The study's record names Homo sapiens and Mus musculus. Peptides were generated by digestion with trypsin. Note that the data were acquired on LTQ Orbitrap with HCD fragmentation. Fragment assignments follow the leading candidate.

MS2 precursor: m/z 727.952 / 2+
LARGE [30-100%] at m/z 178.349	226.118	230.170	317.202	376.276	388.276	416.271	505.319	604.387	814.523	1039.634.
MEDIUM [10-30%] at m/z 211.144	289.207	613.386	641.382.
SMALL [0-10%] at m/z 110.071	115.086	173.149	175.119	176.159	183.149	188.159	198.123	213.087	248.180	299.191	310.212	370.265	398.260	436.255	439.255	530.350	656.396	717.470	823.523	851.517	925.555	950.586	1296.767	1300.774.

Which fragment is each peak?
183.149 (int PL-CO) | 198.123 (int PQ-CO) | 211.144 (int PL) | 226.118 (int PQ) | 230.170 (cleaved tag) | 289.207 (a1) | 310.212 (int PLV) | 317.202 (b1) | 376.276 (y1) | 388.276 (a2) | 398.260 (b2-H2O) | 416.271 (b2) | 436.255 (int PQPL) | 439.255 (int PLVE) | 505.319 (y2) | 604.387 (y3) | 613.386 (a4) | 641.382 (b4) | 717.470 (y4) | 814.523 (y5) | 823.523 (a6) | 851.517 (b6) | 925.555 (y6-NH3) | 950.586 (b7) | 1039.634 (y7)

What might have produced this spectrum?
[+229.1629]-SVPQPLVEK[+229.1629]
Estimated probability: 99%

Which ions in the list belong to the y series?
y1, y2, y3, y4, y5 and y7.

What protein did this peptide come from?
Cordon-bleu protein-like 1 (COBLL1, Q53SF7, Homo sapiens), residues 925 to 933.

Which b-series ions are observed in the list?
b1, b2, b4, b6 and b7.